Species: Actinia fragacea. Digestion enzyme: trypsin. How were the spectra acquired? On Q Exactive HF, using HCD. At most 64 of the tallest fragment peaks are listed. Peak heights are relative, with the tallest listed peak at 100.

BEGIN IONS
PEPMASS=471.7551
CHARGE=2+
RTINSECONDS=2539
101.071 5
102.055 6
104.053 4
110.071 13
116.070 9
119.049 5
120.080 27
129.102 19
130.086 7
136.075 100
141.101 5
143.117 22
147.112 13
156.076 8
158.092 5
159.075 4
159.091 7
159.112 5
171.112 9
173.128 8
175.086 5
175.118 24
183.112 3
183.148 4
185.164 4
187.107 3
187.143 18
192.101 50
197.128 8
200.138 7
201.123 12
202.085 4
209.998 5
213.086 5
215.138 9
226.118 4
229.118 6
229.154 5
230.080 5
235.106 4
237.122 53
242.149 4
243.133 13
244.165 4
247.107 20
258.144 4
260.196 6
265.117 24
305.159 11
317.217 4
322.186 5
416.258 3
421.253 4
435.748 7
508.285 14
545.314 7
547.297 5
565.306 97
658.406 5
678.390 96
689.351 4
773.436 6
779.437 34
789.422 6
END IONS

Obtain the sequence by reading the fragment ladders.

From precursor m/z 471.7551 and charge 2+, the neutral mass comes to 941.496 Da.

Start at 19.018 (water plus a proton) and follow the y series from the C-terminus:
y1 175.118: +156.100 = R
y2 322.186: +147.068 = F
y3 421.253: +99.067 = V
y4 508.285: +87.032 = S
y5 565.306: +57.021 = G
y6 678.390: +113.084 = L/I
y7 779.437: +101.047 = T
Step from the final y ion to the whole peptide (MH+): 163.07 = Y

This spectrum was matched to YTIGSVFR, which has a computed mass of 941.497 Da. Caveat: nothing in these steps tells L from I.

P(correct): 99%
Peak assignments: 136.08 = immonium Y; 565.31 = y5; 678.39 = y6; 237.12 = a2; 779.44 = y7; 120.08 = immonium F; 175.12 = y1; 265.12 = b2; 143.12 = internal-IG-CO; 247.11 = b2-H2O; 187.14 = internal-TI-CO; 508.29 = y4; 305.16 = y2-NH3; 215.14 = internal-TI; 171.11 = internal-IG; 197.13 = internal-TI-H2O; 322.19 = y2; 547.30 = y5-H2O; 159.11 = internal-SV-CO; 158.09 = y1-NH3; 421.25 = y3; 258.14 = internal-IGS; 187.11 = internal-SV